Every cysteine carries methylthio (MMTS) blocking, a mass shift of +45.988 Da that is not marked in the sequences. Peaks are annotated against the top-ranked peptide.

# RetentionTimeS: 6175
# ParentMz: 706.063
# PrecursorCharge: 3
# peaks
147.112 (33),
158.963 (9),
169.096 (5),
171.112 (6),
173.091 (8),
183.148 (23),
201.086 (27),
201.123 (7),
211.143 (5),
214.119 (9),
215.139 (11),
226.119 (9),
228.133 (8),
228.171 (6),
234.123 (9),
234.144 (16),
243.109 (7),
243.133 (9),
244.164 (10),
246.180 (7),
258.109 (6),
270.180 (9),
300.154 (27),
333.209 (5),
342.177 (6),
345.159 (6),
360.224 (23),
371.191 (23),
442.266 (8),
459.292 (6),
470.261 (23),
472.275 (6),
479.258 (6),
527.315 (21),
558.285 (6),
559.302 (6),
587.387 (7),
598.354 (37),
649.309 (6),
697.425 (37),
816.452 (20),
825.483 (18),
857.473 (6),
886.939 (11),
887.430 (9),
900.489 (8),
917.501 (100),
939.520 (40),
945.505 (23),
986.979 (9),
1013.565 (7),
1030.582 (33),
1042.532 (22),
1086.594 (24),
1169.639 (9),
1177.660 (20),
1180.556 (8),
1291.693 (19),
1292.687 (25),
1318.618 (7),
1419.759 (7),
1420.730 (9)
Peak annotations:
147.112  y1 +K
246.180  y2 +V
360.224  y3 +N
459.292  y4 +V
587.387  y5 +K
816.452  y7 +ND
917.501  y8 +T
1030.582  y9 +I
1177.660  y10 +F
1291.693  y11 +N
1419.759  y12 +Q
228.171  b2 +KV
527.315  b5 +AEV
598.354  b6 +A
697.425  b7 +V
825.483  b8 +Q
939.520  b9 +N
470.261  b9^2
1086.594  b10 +F
442.266  y4-NH3
900.489  y8-NH3
1013.565  y9-NH3
211.143  b2-NH3
171.112  internal-VA
173.091  internal-AE-CO
201.086  internal-AE
214.119  internal-VN
215.139  internal-IT
228.133  internal-VQ
243.109  internal-QN
270.180  internal-VAV
300.154  internal-VAE
342.177  internal-VQN
371.191  internal-AEVA
1292.687  y11 iso1
Suggested sequence: KVAEVAVQNFITNDKVNVK (99%)
Modified residues: none
Calculated mass: 2115.1688 Da
Source protein: Eukaryotic peptide chain release factor subunit 1 (SUP45, P12385)
Position in protein: 201-219
Taxon: Saccharomyces cerevisiae
Neutral mass: 2115.167 Da
Residues the ladder does not order: K1-V2, A3-V5, N13-D14

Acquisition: The sample was sourced from Saccharomyces cerevisiae. The sample: material: whole cell lysate, affinity pulldown eluate; medium: YPD; time: mid-exponential phase. Peptides were produced with trypsin as the protease. MS used: Q Exactive.